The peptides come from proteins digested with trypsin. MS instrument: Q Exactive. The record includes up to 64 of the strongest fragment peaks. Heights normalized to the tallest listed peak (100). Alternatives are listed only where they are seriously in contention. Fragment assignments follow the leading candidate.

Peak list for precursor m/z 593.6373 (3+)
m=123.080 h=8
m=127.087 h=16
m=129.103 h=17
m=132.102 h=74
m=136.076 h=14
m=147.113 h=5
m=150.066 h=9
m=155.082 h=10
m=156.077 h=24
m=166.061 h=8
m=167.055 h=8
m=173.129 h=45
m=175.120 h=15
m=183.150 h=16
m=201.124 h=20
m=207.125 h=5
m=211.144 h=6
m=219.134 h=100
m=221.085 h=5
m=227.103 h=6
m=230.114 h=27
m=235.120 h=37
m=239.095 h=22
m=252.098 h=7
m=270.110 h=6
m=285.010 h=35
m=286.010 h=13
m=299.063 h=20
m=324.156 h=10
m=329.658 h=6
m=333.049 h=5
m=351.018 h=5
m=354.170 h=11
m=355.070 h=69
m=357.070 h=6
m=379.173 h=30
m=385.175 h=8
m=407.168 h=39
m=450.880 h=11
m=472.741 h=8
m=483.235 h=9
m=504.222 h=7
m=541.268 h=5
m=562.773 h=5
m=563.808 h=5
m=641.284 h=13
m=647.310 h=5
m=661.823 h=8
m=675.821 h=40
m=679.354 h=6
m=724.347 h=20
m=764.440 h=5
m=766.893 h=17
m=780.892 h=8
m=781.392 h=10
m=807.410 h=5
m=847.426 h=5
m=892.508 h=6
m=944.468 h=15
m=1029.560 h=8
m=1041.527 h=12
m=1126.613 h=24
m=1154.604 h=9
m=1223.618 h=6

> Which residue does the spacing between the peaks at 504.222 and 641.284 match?
A difference of 137.062 is observed; it matches histidine (H), residue mass 137.059.

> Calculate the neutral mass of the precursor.
1777.890 Da, the result of (m/z minus 1.00728) times 3.

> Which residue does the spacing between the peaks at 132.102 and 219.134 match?
Delta = 87.032; match: serine (S) (residue mass 87.032).

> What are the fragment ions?
132.102 (y1), 219.134 (y2), 155.082 (b2), 270.110 (b3), 407.168 (b4), 504.222 (b5), 641.284 (b6), 385.175 (b7^2), 562.773 (b10^2), 675.821 (b12^2), 724.347 (b13^2), 780.892 (b14^2), 201.124 (y2-H2O), 252.098 (b3-H2O), 127.087 (a2), 379.173 (a4), 324.156 (int. PEP), 781.392 (b14^2 iso1)

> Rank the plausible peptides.
1. GPDHPHQAQRPEPISL - 99%

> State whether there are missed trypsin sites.
The peptide contains none.